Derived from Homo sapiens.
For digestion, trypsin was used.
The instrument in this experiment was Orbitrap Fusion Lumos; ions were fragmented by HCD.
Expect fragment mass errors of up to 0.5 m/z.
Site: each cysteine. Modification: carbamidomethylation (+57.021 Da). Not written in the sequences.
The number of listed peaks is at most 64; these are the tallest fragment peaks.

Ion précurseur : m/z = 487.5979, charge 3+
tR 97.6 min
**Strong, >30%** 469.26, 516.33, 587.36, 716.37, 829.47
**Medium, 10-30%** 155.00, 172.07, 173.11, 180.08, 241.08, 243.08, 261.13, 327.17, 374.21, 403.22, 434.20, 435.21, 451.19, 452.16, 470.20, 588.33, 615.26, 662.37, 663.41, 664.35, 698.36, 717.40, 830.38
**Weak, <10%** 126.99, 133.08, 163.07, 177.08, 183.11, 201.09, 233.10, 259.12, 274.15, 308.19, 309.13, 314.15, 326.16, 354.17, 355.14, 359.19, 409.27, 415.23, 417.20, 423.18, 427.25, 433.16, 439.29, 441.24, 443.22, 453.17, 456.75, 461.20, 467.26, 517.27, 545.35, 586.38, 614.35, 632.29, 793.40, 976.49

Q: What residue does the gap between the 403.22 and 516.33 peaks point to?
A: The gap comes to 113.11. The residue that fits is leucine or isoleucine (L/I), residue mass 113.08.

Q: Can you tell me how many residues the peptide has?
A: Peptide length = 13 residues.

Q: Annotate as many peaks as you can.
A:
m/z 587.36: y5
m/z 829.47: y7
m/z 516.33: y4
m/z 716.37: y6
m/z 403.22: y3
m/z 663.41: b12-H2O^2
m/z 588.33: y5 isotope
m/z 698.36: y6-H2O
m/z 155.00: b2-NH3
m/z 717.40: y6 isotope
m/z 172.07: b2
m/z 241.08: b3-H2O
m/z 830.38: y7 isotope
m/z 976.49: y8
m/z 259.12: b3
m/z 415.23: y7^2
m/z 274.15: y2
m/z 545.35: y9^2
m/z 359.19: y6^2
m/z 517.27: y4 isotope
m/z 354.17: b4-H2O
m/z 467.26: b5-H2O
m/z 632.29: b6

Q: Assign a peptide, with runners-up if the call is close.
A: {"GNSIIM(+15.99)LEALERV": 0.99}

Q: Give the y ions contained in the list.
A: y2, y3, y4, y5, y6, y7, y8 and y9.

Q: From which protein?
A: Putative small nuclear ribonucleoprotein G-like protein 15 (SNRPGP15, A8MWD9), residues 64 to 76 (not unique: other genes encoding it, 1).

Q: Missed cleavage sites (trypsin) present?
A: 1, after R12.

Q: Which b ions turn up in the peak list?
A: b2, b3 and b6.